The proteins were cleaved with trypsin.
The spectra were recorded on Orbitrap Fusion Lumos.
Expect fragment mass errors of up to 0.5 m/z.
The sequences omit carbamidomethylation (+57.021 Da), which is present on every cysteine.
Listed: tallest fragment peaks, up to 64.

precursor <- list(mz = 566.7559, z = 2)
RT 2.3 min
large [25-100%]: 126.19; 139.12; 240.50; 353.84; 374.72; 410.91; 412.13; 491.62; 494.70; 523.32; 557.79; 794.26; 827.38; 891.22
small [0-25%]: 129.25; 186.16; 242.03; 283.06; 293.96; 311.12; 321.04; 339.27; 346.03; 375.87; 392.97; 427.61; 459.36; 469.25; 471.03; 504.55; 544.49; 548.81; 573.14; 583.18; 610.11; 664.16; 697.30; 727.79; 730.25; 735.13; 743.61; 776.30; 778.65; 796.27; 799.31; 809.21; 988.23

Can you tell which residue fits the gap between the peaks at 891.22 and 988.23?
Difference 97.01, in line with proline (P) (residue mass 97.05).

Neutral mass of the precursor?
1131.497 Da, where the mass equals 2 times (m/z − 1.00728).

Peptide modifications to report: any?
Yes (oxidation on M9).

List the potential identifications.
{"SGPPPSSGM[Oxidation]SGR": "99%"}

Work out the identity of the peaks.
b3: 242.03
a4: 311.12
b4-H2O: 321.04
b4: 339.27
y10++: 494.70
precursor-H2O++: 557.79
y6 or b7: 610.11
y7: 697.30
y8-H2O: 776.30
y8: 794.26
b9-H2O: 796.27
y9: 891.22
y10: 988.23

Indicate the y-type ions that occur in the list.
y7, y8, y9 and y10.